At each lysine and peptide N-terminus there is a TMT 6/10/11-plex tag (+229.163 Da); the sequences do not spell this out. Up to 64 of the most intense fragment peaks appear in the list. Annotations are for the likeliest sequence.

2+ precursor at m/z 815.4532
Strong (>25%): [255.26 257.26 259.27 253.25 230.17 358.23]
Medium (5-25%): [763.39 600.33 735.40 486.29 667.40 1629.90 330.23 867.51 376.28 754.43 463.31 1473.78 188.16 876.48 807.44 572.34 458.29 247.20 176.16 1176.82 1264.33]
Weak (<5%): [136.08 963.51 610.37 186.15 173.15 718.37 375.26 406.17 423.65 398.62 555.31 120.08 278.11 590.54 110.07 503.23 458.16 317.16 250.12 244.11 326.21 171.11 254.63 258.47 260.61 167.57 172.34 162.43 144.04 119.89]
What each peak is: 376.28: y(1), 463.31: y(2), 610.37: y(3), 667.40: y(4), 754.43: y(5), 867.51: y(6), 358.23: b(1), 486.29: b(2), 600.33: b(3), 763.39: b(4), 876.48: b(5), 963.51: b(6), 330.23: a(1), 458.29: a(2), 572.34: a(3), 735.40: a(4), 1629.90: precursor, 406.17: int. QNY, 120.08: imm. F, 136.08: imm. Y, 230.17: intact tag
Hits:
1. QQNYLSGFSK - near certain
Formula: C68[13C]8H118N16[15N]2O21
Theoretical neutral mass: 1628.8928 Da
Cleavages seen: 9 of 9

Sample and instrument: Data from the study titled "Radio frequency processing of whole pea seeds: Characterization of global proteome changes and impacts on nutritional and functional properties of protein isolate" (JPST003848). Sample source (organism): Lathyrus oleraceus subsp. oleraceus. Recorded for this sample: material: seed protein isolate. Protease: trypsin. The mass spectrometer was Q Exactive.